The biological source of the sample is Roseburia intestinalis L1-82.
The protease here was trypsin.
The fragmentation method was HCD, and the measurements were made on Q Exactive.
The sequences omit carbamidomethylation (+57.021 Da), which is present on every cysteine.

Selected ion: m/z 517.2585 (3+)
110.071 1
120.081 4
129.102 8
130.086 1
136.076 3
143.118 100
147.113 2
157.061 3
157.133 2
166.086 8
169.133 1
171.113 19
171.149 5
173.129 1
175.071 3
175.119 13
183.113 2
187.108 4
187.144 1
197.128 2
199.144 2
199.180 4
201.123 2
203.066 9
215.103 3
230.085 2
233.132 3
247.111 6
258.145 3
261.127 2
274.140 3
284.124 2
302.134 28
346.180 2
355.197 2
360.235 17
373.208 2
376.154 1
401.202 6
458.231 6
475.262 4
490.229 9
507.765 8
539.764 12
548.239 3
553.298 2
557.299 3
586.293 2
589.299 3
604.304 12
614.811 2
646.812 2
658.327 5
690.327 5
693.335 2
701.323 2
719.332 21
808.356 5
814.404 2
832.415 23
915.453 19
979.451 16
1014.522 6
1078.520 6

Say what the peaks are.
| m/z | ion |
|---|---|
| 175.119 | y1 +R |
| 360.235 | y3 +GK |
| 475.262 | y4 +D |
| 604.304 | y5 +E |
| 719.332 | y6 +D |
| 832.415 | y7 +L |
| 979.451 | y8 +M[Oxidation] |
| 490.229 | y8^2 |
| 1078.520 | y9 +V |
| 539.764 | y9^2 |
| 589.299 | y10^2 +V |
| 646.812 | y11^2 +D |
| 690.327 | y12^2 +S |
| 171.113 | b2 +GI |
| 258.145 | b3 +S |
| 458.231 | y4-NH3 |
| 586.293 | y5-H2O |
| 701.323 | y6-H2O |
| 814.404 | y7-H2O |
| 915.453 | y8-CH4SO |
| 1014.522 | y9-CH4SO |
| 507.765 | y9-CH4SO^2 |
| 557.299 | y10-CH4SO^2 |
| 614.811 | y11-CH4SO^2 |
| 658.327 | y12-CH4SO^2 |
| 553.298 | b6-H2O |
| 143.118 | a2 |
| 171.149 | internal-VV-CO |
| 173.129 | internal-IS-CO |
| 175.071 | internal-SD-CO |
| 183.113 | internal-IS-H2O |
| 187.108 | internal-DV-CO |
| 199.144 | internal-VV |
| 201.123 | internal-IS |
| 203.066 | internal-SD |
| 215.103 | internal-DV |
| 233.132 | internal-M[Oxidation]L-CO |
| 247.111 | internal-VM[Oxidation] |
| 261.127 | internal-M[Oxidation]L |
| 284.124 | internal-SDV-H2O |
| 302.134 | internal-SDV |
| 346.180 | internal-VVM[Oxidation] |
| 376.154 | internal-M[Oxidation]LD |
| 401.202 | internal-SDVV |

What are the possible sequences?
1. GISDVVM[Oxidation]LDEDGKR: 99%

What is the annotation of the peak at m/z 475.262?
Assignment for m/z 475.262: y4, i.e. the last 4 residues (DGKR), charge 1+.

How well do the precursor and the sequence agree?
Referenced to the computed m/z of 517.2557, the error is +5.3 ppm.

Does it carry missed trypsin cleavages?
Number missed: 1, directly after K13.

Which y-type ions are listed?
y1, y3, y4, y5, y6, y7, y8, y9, y10, y11 and y12.